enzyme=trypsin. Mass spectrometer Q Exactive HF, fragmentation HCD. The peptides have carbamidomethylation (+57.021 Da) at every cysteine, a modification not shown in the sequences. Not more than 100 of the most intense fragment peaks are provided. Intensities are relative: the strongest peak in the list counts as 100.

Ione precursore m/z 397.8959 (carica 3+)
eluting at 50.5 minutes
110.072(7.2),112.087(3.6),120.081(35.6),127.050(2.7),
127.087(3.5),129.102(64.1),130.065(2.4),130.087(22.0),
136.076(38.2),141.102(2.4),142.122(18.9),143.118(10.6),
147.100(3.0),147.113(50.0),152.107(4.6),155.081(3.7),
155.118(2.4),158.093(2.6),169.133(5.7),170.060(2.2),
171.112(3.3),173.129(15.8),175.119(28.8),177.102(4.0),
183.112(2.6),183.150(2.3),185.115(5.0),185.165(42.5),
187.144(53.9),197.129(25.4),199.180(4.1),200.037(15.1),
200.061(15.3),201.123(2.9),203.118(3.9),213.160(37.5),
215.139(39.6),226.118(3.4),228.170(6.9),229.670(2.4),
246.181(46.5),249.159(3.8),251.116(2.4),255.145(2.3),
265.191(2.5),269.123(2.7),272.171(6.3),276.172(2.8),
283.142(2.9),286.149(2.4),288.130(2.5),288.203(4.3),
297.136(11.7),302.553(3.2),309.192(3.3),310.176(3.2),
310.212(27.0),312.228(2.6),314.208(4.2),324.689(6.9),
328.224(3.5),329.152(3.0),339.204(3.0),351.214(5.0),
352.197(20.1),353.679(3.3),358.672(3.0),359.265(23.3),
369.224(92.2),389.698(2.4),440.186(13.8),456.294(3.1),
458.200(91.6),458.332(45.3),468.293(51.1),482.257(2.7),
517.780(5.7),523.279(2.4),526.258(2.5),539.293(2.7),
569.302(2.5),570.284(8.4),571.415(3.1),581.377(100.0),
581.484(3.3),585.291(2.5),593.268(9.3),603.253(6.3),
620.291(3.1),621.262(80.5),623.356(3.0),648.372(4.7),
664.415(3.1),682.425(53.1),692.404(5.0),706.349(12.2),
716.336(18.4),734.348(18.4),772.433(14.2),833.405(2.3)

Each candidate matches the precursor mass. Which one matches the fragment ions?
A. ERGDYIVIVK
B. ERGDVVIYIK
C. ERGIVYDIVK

Answer: A (ERGDYIVIVK).

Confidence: very high, 99%
Assigned peaks: y_1 at 147.113, y_2 at 246.181, y_3 at 359.265, y_4 at 458.332, y_4++ at 229.670, y_5 at 571.415, b_2 at 286.149, b_4 at 458.200, b_5 at 621.262, b_6 at 734.348, b_7 at 833.405, b_9++ at 523.279, y_1-H2O at 129.102, y_1-NH3 at 130.087, y_2-H2O at 228.170, b_2-NH3 at 269.123, b_4-H2O at 440.186, b_5-H2O at 603.253, b_6-H2O at 716.336, b_6-H2O++ at 358.672, a_5 at 593.268, a_6 at 706.349, VIV internal at 312.228, immonium R-NH3 at 112.087, immonium Y at 136.076
Likely co-fragmented peptide: ITLVPPR/2 at m/z 398.26, with y_1 at 175.119, b_2 at 215.139, y_2 at 272.171, b_3 at 328.224, y_3 at 369.224, y_4 at 468.293, y_5 at 581.377, y_6 at 682.425